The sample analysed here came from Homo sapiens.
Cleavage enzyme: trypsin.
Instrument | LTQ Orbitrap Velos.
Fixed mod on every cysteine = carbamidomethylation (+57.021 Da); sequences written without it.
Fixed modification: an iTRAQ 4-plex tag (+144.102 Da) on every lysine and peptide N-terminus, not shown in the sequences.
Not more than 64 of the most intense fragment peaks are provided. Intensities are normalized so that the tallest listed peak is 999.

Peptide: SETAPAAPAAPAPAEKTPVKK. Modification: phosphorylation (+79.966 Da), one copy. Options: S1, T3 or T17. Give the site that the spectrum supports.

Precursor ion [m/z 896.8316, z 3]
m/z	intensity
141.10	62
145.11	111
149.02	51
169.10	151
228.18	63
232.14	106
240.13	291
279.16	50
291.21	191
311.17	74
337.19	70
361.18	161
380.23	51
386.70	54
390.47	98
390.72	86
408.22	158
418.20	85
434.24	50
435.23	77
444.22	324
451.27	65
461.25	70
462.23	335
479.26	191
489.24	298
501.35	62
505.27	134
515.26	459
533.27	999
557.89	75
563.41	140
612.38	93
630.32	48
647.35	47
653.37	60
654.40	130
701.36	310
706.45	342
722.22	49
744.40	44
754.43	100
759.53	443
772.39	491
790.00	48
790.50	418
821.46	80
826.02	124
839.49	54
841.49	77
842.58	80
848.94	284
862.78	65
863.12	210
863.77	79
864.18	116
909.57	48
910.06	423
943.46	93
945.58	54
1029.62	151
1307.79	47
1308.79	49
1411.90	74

The modified residue is T17: SETAPAAPAAPAPAEKT[+79.9663]PVKK. On the basis of b3 at 462.23, b4 at 533.27 and b7 at 772.39, the site that fits is T17, not T3. The ions b3 at 462.23, b4 at 533.27 and b7 at 772.39 fit T17 and not S1.

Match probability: 99%
Peak annotations: 291.21 y1; 563.41 y2; 759.53 y4; 839.49 y11 2+; 232.14 b1; 361.18 b2; 462.23 b3; 533.27 b4; 630.32 b5; 701.36 b6; 772.39 b7; 557.89 y6-H3PO4 2+; 1411.90 y9-H3PO4; 706.45 y9-H3PO4 2+; 790.50 y11-H3PO4 2+; 826.02 y12-H3PO4 2+; 910.06 y14-H3PO4 2+; 945.58 y15-H3PO4 2+; 1029.62 y17-H3PO4 2+; 444.22 b3-H2O; 515.26 b4-H2O; 434.24 a3; 505.27 a4; 744.40 a7; 141.10 int AP-CO; 169.10 int AP; 240.13 int APA; 311.17 int APAA; 337.19 int PAAP; 408.22 int PAAPA; 479.26 int PAAPAA; 145.11 tag ion